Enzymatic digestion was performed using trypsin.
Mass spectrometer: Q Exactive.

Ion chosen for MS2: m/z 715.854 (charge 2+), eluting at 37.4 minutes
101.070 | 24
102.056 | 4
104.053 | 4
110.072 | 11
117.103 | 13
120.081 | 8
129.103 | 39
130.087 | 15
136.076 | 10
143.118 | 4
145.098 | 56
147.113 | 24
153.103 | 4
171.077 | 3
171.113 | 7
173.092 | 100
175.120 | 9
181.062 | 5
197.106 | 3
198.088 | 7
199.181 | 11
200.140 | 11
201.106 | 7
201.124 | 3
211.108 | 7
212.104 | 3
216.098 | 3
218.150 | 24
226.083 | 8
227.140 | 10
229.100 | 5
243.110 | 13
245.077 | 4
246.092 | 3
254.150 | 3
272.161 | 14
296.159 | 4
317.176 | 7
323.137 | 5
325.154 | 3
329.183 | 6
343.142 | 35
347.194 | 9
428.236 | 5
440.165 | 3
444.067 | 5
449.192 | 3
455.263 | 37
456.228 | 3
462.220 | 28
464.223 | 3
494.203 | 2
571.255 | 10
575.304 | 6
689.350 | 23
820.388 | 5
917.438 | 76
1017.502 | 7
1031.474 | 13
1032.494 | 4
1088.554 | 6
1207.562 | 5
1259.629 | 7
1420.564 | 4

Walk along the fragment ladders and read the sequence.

Precursor m/z 715.854, charge 2+, neutral mass 1429.693 Da.

Reading from the C-terminal end, the y series starts at water plus a proton (19.018):
y1 147.113: +128.095 = K
y2 218.150: +71.037 = A
y3 347.194: +129.044 = E
y4 462.220: +115.026 = D
y5 575.304: +113.084 = L/I
y6 689.350: +114.046 = N
y7 820.388: +131.038 = M
y8 917.438: +97.050 = P
Remaining mass between the last y ion and MH+: 513.26 = a stretch that the mass alone does not identify

Start at 1.007 (a proton) and follow the b series from the N-terminus:
b2 173.092: +172.085 = perhaps A + T (order unknown)
b3 272.161: +99.069 = V

Between the cleavages of b 272.161 and y 917.438, by the precursor mass: 242.11 = perhaps E + L/I, or N + Q (order unknown)

Reading, N- to C-terminus: {172.085}V{242.11}PMNLDEAK (unresolved stretches are given as masses). L is written for L/I.

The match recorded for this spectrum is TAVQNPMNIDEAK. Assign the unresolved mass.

172.085 Da is TA, whose residues add up to 172.085.
242.11 Da is QN, whose residues add up to 242.102.
Peptide mass: 1429.687 Da (calculated).

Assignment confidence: 99%
Fragment assignments: {"immonium Q": 101.070, "immonium E": 102.056, "immonium M": 104.053, "y1-18": 129.103, "y1-17": 130.087, "int(AV-28)": 143.118, "a2": 145.098, "y1": 147.113, "int(AV)": 171.113, "b2": 173.092, "y2-18": 200.140, "int(PM-28)": 201.106, "y2-17": 201.124, "int(NP)": 212.104, "y2": 218.150, "int(PM)": 229.100, "int(QN)": 243.110, "int(DE)": 245.077, "int(MN)": 246.092, "b3-18": 254.150, "b3": 272.161, "y3-18": 329.183, "int(NPM)": 343.142, "y3": 347.194, "int(PMNI)": 456.228, "y4": 462.220, "int(PMNID)": 571.255, "y5": 575.304, "y6": 689.350, "y7": 820.388, "y8": 917.438}